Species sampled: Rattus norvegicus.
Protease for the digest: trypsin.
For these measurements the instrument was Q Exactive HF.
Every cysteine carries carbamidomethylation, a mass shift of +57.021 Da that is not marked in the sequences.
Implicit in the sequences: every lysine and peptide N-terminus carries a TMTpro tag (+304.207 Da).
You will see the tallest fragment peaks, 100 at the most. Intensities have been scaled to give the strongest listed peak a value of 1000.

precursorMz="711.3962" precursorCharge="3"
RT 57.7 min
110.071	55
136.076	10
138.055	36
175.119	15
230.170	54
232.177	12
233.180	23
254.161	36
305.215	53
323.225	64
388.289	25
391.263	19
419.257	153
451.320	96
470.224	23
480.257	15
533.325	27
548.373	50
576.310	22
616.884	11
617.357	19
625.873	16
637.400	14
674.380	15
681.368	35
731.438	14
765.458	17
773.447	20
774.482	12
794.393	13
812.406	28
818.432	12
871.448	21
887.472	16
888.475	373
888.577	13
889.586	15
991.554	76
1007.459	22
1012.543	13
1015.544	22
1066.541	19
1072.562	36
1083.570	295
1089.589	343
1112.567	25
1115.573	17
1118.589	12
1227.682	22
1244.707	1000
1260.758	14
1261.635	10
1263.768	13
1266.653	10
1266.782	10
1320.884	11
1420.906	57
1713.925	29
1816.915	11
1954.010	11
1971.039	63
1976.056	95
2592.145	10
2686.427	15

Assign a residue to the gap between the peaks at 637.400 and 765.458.
The gap is 128.058, which matches glutamine (Q), residue mass 128.059.

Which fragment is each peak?
y1 +K = 451.320, y2 +W = 637.400, y3 +Q = 765.458, y5 +PE = 991.554, y7 +PR = 1244.707, y12 = 1713.925, b1 +N = 419.257, b3 +PT = 617.357, b4 +G = 674.380, b5 +V = 773.447, b6 +D = 888.475, y7-17 = 1227.682, b6-17 = 871.448, a1 = 391.263, PR internal = 254.161, PTGVD internal = 470.224, PRPE internal = 480.257, PRPEQW internal = 794.393, cleaved tag = 305.215

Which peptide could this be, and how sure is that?
NPTGVDPRPEQWK
Est. probability: 99%
Other candidates: -

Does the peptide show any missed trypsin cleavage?
Zero.

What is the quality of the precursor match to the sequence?
The theoretical m/z is 711.3963, which gives an error of -0.2 ppm.